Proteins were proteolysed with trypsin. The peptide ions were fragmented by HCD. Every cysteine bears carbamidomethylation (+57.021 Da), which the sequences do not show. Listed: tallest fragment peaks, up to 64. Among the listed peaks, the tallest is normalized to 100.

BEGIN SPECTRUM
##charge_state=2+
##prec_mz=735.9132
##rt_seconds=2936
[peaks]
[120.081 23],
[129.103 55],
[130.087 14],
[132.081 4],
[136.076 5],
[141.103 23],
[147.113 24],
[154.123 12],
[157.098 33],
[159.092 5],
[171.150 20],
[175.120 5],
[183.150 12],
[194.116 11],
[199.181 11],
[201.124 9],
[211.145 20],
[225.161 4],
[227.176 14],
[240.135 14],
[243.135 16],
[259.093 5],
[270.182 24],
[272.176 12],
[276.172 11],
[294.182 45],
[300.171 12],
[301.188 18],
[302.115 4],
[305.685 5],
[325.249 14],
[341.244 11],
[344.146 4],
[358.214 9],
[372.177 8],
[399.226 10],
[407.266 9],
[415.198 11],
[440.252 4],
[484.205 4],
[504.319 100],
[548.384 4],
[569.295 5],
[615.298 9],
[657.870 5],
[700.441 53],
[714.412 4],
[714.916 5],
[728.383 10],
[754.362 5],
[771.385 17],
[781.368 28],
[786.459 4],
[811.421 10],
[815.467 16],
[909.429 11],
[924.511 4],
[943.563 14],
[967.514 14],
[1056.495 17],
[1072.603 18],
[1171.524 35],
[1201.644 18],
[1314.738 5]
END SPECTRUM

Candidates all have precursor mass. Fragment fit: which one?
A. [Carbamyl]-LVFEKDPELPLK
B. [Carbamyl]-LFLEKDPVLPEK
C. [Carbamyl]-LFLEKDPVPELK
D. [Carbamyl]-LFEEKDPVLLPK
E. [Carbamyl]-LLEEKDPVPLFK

[Carbamyl]-LLEEKDPVPLFK, listed as E. b and y ions that find a matching peak: 4 for A, 5 for B, 5 for C, 4 for D and 16 for E.

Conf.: highly likely, 90%
Assigned peaks: immonium F at 120.081, a1 at 129.103, y1-17 at 130.087, y1 at 147.113, b1 at 157.098, int PL-28 at 183.150, int PL at 211.145, int LE at 243.135, int EE at 259.093, b2 at 270.182, y2-18 at 276.172, y2 at 294.182, int PLF at 358.214, int LEE at 372.177, b3 at 399.226, y3 at 407.266, int KDPV at 440.252, y4 at 504.319, y11(2+) at 657.870, y6 at 700.441, b6-17 at 754.362, b6 at 771.385, y7 at 815.467, y8 at 943.563, b8 at 967.514, y9 at 1072.603, y10 at 1201.644, y11 at 1314.738